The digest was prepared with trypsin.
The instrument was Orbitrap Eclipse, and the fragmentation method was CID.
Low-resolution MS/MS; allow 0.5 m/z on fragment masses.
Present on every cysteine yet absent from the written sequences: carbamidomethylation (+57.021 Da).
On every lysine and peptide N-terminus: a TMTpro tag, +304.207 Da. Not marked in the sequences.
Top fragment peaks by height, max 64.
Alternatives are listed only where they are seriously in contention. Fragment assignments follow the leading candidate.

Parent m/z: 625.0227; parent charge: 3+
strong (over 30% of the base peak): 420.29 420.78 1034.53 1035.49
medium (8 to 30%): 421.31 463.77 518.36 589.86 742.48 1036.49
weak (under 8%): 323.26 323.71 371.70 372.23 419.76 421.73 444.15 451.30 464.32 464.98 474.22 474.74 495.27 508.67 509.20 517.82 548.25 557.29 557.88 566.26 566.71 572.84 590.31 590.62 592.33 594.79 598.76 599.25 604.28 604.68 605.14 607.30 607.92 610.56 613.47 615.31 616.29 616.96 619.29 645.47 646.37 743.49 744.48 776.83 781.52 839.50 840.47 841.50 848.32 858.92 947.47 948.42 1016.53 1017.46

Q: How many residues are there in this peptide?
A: Peptide length = 12 residues.

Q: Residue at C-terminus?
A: K (lysine).

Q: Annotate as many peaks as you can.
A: 645.47: y3, 323.26: y3 2+, 742.48: y4, 839.50: y5, 420.29: y5 2+, 463.77: y6 2+, 947.47: b6, 474.22: b6 2+, 1034.53: b7, 517.82: b7 2+, 1016.53: b7-H2O, 590.31: a3, 948.42: b6 13C, 1017.46: b7-H2O 13C

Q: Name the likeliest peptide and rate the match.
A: EPSTEVSPPPPK (near certain)

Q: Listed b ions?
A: b6 and b7.